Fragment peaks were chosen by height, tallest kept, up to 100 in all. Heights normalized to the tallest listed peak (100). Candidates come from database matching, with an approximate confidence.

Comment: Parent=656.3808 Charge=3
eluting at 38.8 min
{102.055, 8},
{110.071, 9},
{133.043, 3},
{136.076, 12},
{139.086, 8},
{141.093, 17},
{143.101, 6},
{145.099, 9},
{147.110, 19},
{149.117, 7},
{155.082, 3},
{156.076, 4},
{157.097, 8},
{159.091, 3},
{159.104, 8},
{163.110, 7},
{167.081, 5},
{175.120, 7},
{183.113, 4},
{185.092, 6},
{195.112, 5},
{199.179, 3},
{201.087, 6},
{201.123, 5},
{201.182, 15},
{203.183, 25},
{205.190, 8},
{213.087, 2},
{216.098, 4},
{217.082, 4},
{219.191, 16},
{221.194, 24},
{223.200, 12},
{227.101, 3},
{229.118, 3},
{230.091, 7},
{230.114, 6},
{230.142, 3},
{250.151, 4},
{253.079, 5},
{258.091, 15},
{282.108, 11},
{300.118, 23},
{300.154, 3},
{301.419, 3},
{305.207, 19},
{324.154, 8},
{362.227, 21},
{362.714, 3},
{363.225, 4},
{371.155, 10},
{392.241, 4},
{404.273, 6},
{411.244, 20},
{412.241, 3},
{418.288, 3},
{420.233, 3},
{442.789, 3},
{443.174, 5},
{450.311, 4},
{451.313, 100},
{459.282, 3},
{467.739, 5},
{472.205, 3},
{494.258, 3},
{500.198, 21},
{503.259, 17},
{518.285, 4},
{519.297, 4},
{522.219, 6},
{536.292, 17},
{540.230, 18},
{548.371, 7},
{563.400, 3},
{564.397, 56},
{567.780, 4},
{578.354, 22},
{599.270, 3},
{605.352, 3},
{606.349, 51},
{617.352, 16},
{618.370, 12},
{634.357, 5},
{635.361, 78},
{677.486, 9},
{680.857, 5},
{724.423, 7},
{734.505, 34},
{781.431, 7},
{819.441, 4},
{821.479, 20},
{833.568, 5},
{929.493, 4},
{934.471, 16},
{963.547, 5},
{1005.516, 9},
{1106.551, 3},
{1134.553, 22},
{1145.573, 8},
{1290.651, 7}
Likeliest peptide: [+304.2054]-SGSVPSDAEVGLLK[+304.2054]
Estimated probability: 99%
Formula: C72[13C]14H147N21[15N]2O28
Monoisotopic mass: 1966.1196 Da
Precursor error: +0.5 ppm
Backbone bonds with an ion: 12 of 13
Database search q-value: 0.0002
Fragment assignments: imm E at 102.06, PSD-H2O internal at 282.11, PSD internal at 300.12, AEV internal at 300.15, intact tag at 305.21, PSDA internal at 371.16, b1 at 392.24, y1 at 451.31, PSDAE internal at 500.20, b3-H2O at 518.29, b3 at 536.29, y2 at 564.40, b4-H2O at 617.35, y9^2 at 618.37, b4 at 635.36, y3 at 677.49, y4 at 734.51, b6 at 819.44, y5 at 833.57, b7 at 934.47, b8 at 1005.52, a9 at 1106.55, b9 at 1134.55, b11 at 1290.65

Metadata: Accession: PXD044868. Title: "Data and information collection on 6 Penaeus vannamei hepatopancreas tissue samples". Organism of origin: Penaeus vannamei. Peptides were generated by digestion with trypsin. For these measurements the instrument was Q Exactive HF.